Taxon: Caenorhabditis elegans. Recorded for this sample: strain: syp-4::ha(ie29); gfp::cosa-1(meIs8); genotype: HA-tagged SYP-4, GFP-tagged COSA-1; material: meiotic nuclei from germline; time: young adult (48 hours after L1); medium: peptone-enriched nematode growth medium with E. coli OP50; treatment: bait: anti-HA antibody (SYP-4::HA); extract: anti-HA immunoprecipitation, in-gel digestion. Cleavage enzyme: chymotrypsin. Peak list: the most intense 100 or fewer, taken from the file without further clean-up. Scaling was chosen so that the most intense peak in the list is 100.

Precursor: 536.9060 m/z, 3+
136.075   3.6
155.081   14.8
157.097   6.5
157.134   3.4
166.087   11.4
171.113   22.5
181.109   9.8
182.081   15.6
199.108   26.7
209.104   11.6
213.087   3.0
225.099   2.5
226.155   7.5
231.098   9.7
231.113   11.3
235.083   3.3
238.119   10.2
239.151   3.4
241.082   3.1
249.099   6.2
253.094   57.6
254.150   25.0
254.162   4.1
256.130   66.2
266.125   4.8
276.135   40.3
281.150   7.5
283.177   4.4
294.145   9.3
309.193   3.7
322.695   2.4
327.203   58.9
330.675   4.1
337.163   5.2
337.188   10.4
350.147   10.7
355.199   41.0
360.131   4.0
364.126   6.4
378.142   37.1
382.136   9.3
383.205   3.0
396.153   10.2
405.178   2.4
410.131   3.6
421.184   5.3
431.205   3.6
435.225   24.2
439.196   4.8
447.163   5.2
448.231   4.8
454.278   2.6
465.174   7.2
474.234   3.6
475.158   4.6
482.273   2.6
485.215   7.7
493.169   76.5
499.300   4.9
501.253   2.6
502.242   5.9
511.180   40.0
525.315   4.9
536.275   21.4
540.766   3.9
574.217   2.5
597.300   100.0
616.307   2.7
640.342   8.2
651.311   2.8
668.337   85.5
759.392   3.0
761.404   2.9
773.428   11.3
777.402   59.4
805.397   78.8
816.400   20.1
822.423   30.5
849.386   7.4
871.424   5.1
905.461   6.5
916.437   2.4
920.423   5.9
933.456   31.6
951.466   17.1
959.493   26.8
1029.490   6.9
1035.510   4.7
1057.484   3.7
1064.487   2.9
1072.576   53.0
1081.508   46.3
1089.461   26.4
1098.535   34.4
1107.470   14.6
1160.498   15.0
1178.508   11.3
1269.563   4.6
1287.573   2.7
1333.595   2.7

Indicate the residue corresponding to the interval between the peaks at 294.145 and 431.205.
The step is 137.060; histidine (H) has residue mass 137.059 and matches it.

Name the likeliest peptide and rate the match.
{"EEHDPREVDAHQF": "99%"}

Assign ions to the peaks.
mz,ion
166.087,y1
294.145,y2
431.205,y3
502.242,y4
1098.535,y9
396.153,b3
511.180,b4
1107.470,b9
1178.508,b10
276.135,y2-H2O
485.215,y4-NH3
1081.508,y9-NH3
540.766,y9-H2O²⁺
1333.595,y11-NH3
241.082,b2-H2O
378.142,b3-H2O
493.169,b4-H2O
1089.461,b9-H2O
1160.498,b10-H2O
231.098,a2
337.163,internal AHQ
350.147,internal HDP
364.126,internal EHD-H2O
382.136,internal EHD
383.205,internal PRE
482.273,internal PREV
597.300,internal PREVD
668.337,internal PREVDA

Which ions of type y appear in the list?
y1, y2, y3, y4 and y9.